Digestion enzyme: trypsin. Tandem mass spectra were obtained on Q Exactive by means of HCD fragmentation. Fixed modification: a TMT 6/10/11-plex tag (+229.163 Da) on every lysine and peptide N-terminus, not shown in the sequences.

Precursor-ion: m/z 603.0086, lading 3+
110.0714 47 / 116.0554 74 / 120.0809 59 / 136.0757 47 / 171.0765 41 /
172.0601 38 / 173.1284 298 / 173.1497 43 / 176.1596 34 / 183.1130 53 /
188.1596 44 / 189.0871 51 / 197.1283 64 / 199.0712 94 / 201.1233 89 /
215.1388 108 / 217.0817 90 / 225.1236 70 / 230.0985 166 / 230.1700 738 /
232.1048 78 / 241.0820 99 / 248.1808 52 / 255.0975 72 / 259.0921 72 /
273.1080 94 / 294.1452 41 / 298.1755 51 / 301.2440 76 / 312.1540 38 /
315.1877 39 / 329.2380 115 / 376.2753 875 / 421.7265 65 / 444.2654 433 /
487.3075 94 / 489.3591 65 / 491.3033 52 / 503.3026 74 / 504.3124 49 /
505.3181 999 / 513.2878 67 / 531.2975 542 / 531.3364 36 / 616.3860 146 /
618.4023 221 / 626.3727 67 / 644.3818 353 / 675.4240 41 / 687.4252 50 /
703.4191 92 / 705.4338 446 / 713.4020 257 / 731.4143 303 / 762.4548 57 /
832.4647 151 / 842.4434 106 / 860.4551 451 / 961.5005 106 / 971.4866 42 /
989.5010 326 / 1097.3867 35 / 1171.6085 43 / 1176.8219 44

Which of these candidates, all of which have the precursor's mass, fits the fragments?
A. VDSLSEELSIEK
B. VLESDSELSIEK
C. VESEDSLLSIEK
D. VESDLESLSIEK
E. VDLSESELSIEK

Result: A, VDSLSEELSIEK. b and y ions matched in the spectrum: 11 for A, 7 for B, 6 for C, 6 for D and 9 for E.

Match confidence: secure
Fragment ions: 505.3181 = y2, 376.2753 = y1, 230.1700 = tag ion, 531.2975 = b3, 860.4551 = b6, 705.4338 = y4, 444.2654 = b2, 644.3818 = b4, 989.5010 = b7, 731.4143 = b5, 173.1284 = int SL-CO, 713.4020 = b5-H2O, 618.4023 = y3, 832.4647 = a6, 616.3860 = a4, 329.2380 = b1, 842.4434 = b6-H2O, 961.5005 = a7, 241.0820 = int EE-H2O, 487.3075 = y2-H2O, 199.0712 = int SE-H2O, 703.4191 = a5, 217.0817 = int SE, 201.1233 = int SL, 301.2440 = a1, 503.3026 = a3, 259.0921 = int EE, 626.3727 = b4-H2O, 513.2878 = b3-H2O, 183.1130 = int SL-H2O, 189.0871 = int SE-CO, 687.4252 = y4-H2O, 1171.6085 = b9-H2O, 971.4866 = b7-H2O